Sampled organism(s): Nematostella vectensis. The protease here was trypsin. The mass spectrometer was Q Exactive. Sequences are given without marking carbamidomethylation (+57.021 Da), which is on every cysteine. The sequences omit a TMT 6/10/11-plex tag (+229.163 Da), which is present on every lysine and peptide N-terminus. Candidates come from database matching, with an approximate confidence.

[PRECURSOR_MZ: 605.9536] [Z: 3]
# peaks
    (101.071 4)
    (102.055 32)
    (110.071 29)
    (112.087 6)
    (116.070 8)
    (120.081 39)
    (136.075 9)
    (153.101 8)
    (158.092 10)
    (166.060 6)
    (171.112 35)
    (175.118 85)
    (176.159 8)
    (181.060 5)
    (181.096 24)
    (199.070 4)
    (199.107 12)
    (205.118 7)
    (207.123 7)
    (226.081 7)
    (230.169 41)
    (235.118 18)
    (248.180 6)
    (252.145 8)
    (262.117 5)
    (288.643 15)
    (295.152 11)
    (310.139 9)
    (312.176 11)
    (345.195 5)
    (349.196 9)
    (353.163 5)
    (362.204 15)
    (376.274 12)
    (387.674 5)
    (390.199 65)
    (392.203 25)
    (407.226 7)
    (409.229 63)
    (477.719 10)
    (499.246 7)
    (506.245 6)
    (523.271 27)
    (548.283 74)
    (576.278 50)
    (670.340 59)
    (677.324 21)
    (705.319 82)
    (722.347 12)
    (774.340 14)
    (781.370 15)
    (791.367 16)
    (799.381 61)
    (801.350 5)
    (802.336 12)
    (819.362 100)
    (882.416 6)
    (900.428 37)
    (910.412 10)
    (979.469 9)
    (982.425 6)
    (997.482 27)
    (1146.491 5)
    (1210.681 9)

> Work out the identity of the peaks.
175.118 (y1) | 312.176 (y2) | 409.229 (y3) | 205.118 (y3 2+) | 523.271 (y4) | 670.340 (y5) | 799.381 (y6) | 900.428 (y7) | 997.482 (y8) | 499.246 (y8 2+) | 390.199 (b1) | 576.278 (b2) | 705.319 (b3) | 819.362 (b4) | 158.092 (y1-NH3) | 295.152 (y2-NH3) | 392.203 (y3-NH3) | 506.245 (y4-NH3) | 781.370 (y6-H2O) | 882.416 (y7-H2O) | 979.469 (y8-H2O) | 801.350 (b4-H2O) | 802.336 (b4-NH3) | 362.204 (a1) | 548.283 (a2) | 677.324 (a3) | 791.367 (a4) | 171.112 (int. PT-CO) | 181.096 (int. PT-H2O) | 199.107 (int. PT) | 207.123 (int. PH-CO) | 235.118 (int. PH) | 262.117 (int. FN) | 102.055 (imm. E) | 110.071 (imm. H) | 112.087 (imm. R-NH3) | 120.081 (imm. F) | 230.169 (whole tag)

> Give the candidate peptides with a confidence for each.
CWENPTEFNPHR, probability 0.99

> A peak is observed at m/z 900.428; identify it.
Identity of m/z 900.428: y7 - the last 7 residues (TEFNPHR), charge 1+.